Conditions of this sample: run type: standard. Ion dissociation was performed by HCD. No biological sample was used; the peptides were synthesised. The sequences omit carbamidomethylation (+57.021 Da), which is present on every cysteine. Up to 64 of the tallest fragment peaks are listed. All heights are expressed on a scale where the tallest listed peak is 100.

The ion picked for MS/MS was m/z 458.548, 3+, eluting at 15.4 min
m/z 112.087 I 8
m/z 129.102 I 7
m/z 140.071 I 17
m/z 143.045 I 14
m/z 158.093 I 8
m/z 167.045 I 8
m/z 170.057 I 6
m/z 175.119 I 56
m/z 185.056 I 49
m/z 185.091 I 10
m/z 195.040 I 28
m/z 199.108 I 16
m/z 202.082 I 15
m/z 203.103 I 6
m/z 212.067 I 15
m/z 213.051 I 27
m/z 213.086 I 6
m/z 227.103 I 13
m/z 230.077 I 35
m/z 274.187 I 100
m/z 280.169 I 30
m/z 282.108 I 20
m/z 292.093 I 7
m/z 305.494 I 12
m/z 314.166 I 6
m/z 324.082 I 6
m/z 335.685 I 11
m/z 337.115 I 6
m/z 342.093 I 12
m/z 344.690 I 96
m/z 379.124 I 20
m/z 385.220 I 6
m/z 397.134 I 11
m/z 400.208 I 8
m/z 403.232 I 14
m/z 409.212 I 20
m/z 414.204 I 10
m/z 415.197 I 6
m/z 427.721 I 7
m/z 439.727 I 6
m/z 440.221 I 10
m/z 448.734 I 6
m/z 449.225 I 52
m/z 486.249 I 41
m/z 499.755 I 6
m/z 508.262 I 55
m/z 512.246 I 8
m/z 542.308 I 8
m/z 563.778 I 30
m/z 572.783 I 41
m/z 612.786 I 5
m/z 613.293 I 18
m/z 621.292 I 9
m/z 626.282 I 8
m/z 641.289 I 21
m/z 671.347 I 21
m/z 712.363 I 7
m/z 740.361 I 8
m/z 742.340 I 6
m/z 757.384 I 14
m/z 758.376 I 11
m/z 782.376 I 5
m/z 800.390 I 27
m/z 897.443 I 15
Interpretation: DNETPEEREVR
Est. probability: 0.99
Observed mass: 1372.622 Da
Order taken from the database: D1-N2, T4-P5
What each peak is:
112.087  immonium R-NH3
158.093  y1-NH3
175.119  y1
199.108  internal TP
202.082  a2
212.067  b2-H2O
213.051  b2-NH3
227.103  internal PE
230.077  b2
274.187  y2
280.169  y4 2+
335.685  y5-H2O 2+
342.093  b3-NH3
344.690  y5 2+
385.220  y3-H2O
400.208  y6-H2O 2+
403.232  y3
409.212  y6 2+
415.197  internal EER
448.734  y7-H2O 2+
449.225  y7-NH3 2+
508.262  y8 2+
512.246  internal PEER
542.308  y4-NH3
563.778  y9-H2O 2+
572.783  y9 2+
621.292  y10-NH3 2+
641.289  internal PEERE
671.347  y5-NH3
740.361  internal PEEREV
800.390  y6-NH3
897.443  y7-NH3